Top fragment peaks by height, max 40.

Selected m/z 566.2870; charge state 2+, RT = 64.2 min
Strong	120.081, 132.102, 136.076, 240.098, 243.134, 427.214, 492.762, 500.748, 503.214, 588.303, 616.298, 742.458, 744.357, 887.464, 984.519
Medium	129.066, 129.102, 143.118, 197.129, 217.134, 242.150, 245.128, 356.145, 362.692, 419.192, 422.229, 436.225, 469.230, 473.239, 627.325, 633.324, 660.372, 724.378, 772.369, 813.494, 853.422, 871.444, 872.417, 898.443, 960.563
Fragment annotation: 132.102 is y1+ +I, 245.128 is b2+ +FP, 503.214 is b4+ +EE, 616.298 is b5+ +I, 744.357 is b6+ +Q, 872.417 is b7+ +Q, 242.150 is y2-H2O+, 243.134 is y2-NH3+, 217.134 is a2+, 588.303 is a5+, 356.145 is internal-PEE, 469.230 is internal-PEEI, 120.081 is imm F
Call: FPEEIQQQI (very strong)
Modifications: none
Mass error: -1.2 ppm
Protein: AP-3 complex subunit sigma-2 (AP3S2, P59780)
Residues: 23-31
Organism: Homo sapiens
Observed mass: 1130.559 Da
Order not shown by the fragments: F1-P2

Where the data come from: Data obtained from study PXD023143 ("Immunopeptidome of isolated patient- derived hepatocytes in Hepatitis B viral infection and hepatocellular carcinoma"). This sample is of Homo sapiens origin. Digestion enzyme: none used. MS/MS on Orbitrap Fusion Lumos, fragmentation by HCD.